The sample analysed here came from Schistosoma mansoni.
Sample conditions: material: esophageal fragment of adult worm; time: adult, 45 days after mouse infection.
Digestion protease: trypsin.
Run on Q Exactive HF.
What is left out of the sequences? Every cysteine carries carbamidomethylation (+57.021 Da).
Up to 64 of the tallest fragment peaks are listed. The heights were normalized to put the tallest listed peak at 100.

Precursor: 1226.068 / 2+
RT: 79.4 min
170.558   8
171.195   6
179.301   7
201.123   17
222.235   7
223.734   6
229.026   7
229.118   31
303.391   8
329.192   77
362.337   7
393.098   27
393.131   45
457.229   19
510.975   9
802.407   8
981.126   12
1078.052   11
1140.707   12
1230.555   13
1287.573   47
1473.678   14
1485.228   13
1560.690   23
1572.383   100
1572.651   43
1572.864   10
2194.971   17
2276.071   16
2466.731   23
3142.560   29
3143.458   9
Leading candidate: DLIDIYSASWGPTDDGTTVDGPR, fairly confident, 90%
Molecular formula: C106H159N27O40
Share of listed intensity explained: 34%
Bond coverage: 7 of 22
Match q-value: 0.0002
Measured neutral mass: 2450.121 Da
Explained peaks:
329.19: y3
802.41: y8
1230.56: y12
1287.57: y13
1560.69: y15
229.12: b2
457.23: b4
201.12: a2